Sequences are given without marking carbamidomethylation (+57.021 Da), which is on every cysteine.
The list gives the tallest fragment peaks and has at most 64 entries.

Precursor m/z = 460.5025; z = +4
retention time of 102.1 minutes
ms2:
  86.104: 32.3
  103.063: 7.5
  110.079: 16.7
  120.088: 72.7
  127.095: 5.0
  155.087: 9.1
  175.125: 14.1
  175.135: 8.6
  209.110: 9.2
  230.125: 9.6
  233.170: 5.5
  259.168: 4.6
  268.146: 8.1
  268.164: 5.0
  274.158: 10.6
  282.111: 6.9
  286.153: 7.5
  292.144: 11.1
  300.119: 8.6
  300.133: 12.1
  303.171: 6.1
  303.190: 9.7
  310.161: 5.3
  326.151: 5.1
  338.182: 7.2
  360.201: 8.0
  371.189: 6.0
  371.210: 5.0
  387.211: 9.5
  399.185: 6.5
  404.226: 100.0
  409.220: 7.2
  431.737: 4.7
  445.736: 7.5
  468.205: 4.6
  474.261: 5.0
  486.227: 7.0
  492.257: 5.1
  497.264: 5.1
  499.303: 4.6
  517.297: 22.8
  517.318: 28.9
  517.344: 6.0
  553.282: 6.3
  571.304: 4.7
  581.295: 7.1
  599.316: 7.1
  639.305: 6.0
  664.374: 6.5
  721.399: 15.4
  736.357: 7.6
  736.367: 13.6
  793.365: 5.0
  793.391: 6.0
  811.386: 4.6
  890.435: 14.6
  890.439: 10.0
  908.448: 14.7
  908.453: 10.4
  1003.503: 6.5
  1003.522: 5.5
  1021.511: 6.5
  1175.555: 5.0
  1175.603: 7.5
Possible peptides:
1. PSDVSLHATLPGFITQR | 99%
PTMs: none
Monoisotopic mass: 1837.9686 Da
Mass error: +6.6 ppm
Matched intensity: 48%
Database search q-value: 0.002
Taxon: Helicobacter pylori
Observed mass: 1837.981 Da
Residues the ladder does not order: S2-D3, A8-T9
Marked peaks: {"y3": 404.226, "y4": 517.318, "y6": 721.399, "b9": 908.448, "b9-H2O": 890.435, "y1": 175.125, "b7": 736.367, "y3-NH3": 387.211, "b3": 300.119, "y2-NH3": 286.153, "b9-H2O++": 445.736, "b12": 1175.603, "int. SLHA": 409.220, "int. SLH": 338.182, "b6": 599.316, "y16+++": 581.295, "b5": 486.227, "b3-H2O": 282.111, "y5": 664.374, "b4": 399.185, "b10": 1021.511, "y2": 303.171, "a4": 371.189, "b10-H2O": 1003.522, "int. LPG": 268.164, "a6": 571.304, "y4++": 259.168, "y4-H2O": 499.303, "b5-H2O": 468.205}

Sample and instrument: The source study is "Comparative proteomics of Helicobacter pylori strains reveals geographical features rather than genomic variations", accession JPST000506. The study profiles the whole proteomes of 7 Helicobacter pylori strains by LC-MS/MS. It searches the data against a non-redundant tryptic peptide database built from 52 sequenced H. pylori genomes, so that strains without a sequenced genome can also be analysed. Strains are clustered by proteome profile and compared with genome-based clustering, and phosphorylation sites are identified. Experimental condition: organism: Helicobacter pylori. Digestion was done with trypsin.